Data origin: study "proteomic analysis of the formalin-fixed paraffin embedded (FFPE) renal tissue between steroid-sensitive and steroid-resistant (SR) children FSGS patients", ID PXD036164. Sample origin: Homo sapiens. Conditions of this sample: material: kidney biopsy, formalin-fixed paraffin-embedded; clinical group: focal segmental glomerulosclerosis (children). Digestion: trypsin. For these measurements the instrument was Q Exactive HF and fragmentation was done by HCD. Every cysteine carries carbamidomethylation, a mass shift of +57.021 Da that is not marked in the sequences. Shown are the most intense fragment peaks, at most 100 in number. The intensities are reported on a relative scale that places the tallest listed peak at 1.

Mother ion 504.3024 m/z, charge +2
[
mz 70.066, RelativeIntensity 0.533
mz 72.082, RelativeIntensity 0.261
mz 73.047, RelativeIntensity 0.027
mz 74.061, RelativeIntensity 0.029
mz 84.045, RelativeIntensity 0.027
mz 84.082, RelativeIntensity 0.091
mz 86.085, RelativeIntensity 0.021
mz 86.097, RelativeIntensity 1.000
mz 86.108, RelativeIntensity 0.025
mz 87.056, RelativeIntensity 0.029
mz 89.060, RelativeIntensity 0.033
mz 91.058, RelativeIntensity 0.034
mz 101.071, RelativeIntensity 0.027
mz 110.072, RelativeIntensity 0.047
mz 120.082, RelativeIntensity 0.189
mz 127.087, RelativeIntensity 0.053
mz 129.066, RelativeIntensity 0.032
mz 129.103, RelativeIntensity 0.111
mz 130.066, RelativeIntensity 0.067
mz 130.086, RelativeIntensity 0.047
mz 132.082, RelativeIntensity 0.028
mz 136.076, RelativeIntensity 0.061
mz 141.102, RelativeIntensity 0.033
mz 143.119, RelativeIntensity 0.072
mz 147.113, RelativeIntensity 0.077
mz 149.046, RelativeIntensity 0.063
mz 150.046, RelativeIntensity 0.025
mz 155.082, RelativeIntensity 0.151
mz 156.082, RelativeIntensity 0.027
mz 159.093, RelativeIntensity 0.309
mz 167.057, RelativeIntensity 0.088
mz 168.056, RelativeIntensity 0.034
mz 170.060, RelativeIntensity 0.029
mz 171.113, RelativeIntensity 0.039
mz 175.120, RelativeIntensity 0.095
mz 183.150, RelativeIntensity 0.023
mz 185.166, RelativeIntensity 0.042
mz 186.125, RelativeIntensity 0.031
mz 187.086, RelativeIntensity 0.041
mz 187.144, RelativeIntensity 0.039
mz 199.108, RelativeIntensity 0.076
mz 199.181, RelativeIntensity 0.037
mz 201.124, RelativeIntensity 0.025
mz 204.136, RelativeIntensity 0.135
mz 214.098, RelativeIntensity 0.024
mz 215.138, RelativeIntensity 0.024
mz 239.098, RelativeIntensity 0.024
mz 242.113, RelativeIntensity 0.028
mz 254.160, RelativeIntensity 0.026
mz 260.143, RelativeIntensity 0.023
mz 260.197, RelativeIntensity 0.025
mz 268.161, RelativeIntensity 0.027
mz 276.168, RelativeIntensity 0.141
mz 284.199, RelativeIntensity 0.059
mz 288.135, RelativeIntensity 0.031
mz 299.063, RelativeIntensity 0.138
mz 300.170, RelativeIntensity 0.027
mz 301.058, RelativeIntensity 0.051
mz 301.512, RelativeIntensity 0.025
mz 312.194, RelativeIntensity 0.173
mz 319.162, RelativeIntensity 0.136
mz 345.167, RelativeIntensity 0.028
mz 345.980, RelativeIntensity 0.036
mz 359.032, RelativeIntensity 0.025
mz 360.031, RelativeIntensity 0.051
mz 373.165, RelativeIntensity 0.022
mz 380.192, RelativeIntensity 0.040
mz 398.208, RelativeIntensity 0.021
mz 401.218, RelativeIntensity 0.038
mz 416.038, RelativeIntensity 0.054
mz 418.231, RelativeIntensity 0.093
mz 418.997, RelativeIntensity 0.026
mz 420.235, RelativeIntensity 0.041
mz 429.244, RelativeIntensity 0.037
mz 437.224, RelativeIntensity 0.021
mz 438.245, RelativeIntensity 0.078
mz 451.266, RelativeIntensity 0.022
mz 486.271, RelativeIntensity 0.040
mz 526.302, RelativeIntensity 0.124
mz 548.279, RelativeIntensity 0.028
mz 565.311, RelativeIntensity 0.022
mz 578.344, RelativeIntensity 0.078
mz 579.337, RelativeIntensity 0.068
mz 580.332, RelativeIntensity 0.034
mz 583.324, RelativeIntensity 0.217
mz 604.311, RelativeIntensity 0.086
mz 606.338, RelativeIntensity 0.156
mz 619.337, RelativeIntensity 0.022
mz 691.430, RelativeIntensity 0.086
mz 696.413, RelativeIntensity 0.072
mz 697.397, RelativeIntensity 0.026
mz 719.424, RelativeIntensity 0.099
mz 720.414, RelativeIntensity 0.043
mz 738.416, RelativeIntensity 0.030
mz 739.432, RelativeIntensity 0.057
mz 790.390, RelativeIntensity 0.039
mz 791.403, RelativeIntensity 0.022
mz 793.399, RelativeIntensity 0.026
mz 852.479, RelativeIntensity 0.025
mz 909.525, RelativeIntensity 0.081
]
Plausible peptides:
1. [+27.9949]-AVLLGPPGAGK - 85%
2. another sequence or form - 15%
Mods: formylation on the N-terminus
Elemental formula: C46H78N12O13
Calculated mass: 1006.5811 Da
Error: +9.0 ppm
Share of listed intensity explained: 42%
Bond coverage: 7 of 10
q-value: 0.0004
Source protein: Adenylate kinase 2, mitochondrial (AK2, P54819)
Position in protein: 18-28
Organism: Homo sapiens
Peaks accounted for: imm. P at 70.066; imm. V at 72.082; imm. K-NH3 at 84.082; imm. L/I at 86.097; y1-H2O at 129.103; y1-NH3 at 130.086; y1 at 147.113; a2 at 171.113; y2-H2O at 186.125; b2 at 199.108; y2 at 204.136; a3 at 284.199; b3 at 312.194; int. PPGAG at 380.192; y5 at 429.244; y6 at 526.302; y7 at 583.324; y8 at 696.413